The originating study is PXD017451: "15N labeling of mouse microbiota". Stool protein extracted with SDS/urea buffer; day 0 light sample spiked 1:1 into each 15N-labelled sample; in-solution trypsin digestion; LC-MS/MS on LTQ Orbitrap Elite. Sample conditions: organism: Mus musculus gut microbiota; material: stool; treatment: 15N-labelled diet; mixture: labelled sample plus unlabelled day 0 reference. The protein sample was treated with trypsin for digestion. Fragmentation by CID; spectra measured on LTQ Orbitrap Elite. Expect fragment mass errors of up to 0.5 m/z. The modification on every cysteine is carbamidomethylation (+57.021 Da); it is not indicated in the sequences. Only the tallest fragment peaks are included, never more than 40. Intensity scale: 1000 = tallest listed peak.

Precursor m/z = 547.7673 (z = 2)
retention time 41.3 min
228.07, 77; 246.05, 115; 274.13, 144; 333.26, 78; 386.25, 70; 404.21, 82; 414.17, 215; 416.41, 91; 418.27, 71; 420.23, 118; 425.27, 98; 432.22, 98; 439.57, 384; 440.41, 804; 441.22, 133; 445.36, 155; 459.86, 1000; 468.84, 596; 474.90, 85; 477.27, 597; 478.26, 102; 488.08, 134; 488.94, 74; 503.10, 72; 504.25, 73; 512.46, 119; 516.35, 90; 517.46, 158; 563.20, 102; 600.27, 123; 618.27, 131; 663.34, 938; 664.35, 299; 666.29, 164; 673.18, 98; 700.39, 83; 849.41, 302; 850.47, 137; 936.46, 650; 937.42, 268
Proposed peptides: {"SASWWGSSVK": "99%"}
PTMs: none; Chemical formula: C50H71N13O15; Error: +0.7 ppm; Precursor neutral mass: 1093.520 Da; Termini: one end was not made by the enzyme; Order taken from the database: S8-K10
Matched peaks: y8-H2O^2 at 459.86, y6 at 663.34, y8 at 936.46, y5 at 477.27, y8^2 at 468.84, y7 at 849.41, y6+i at 664.35, y8+i at 937.42, b4-H2O at 414.17, y7+i at 850.47, b5 at 618.27, b5-H2O at 600.27, y4 at 420.23, b3 or y2 at 246.05, y5+i at 478.26, y7^2 at 425.27, b4 at 432.22, a4 at 404.21, y3 at 333.26, b3-H2O at 228.07, y9^2 at 504.25